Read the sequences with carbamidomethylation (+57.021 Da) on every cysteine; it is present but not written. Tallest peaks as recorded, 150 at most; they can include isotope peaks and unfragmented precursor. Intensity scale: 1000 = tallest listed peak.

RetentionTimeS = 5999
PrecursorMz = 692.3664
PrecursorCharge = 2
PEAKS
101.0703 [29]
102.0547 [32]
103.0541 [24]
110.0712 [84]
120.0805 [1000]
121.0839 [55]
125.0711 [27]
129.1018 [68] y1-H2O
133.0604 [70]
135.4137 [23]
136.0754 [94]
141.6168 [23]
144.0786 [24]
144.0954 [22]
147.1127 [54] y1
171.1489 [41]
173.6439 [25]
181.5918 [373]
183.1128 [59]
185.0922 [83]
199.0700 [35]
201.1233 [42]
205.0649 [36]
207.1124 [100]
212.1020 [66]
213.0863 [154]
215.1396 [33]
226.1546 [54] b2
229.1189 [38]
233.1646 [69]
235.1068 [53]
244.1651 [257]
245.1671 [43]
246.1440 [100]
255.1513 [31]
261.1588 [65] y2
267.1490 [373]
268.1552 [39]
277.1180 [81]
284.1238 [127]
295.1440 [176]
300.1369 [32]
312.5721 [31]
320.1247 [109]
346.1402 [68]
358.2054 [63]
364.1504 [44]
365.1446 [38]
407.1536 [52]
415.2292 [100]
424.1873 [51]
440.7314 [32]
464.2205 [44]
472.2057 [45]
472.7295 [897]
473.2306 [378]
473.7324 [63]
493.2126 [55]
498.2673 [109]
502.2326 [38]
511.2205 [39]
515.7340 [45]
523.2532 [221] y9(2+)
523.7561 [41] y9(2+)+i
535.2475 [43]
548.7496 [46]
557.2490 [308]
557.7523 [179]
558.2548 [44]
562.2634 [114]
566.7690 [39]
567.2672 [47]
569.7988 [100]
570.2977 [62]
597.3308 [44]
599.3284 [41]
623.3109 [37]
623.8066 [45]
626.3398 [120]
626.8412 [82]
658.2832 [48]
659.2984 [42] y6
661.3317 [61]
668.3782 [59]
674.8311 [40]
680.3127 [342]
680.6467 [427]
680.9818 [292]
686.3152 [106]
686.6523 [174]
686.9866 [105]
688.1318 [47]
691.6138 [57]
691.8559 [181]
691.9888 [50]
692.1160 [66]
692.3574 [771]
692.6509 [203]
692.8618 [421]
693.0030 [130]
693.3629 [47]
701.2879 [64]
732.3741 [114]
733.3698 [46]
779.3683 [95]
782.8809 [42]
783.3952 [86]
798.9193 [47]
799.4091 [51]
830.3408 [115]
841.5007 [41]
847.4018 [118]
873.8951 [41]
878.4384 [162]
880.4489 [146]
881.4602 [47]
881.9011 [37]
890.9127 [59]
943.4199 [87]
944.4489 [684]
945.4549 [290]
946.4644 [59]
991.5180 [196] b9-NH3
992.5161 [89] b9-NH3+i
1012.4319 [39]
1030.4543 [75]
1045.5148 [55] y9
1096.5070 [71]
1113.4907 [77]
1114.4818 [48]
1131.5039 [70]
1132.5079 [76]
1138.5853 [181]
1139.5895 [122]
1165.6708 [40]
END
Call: KPLLWSDPADNK (fairly high)
Modified residues: none | Monoisotopic mass: 1382.7194 Da | Share of listed intensity explained: 6% | Bonds covered: 5 of 11 | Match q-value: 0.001 | Measured neutral mass: 1382.718 Da | Order not shown by the fragments: K1-P2, L4-S6, D7-D10

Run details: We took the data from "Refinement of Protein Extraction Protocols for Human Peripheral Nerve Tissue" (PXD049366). Sample source (organism): Homo sapiens. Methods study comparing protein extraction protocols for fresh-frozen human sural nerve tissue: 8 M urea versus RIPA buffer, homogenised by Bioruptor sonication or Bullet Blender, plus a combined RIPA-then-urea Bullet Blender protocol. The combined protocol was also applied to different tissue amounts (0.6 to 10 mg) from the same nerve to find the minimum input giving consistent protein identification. Recorded for this sample: material: sural nerve tissue, fresh frozen; extract: RIPA buffer, Bullet Blender. The protease here was trypsin. Precursors were fragmented using HCD; instrument: Orbitrap Eclipse.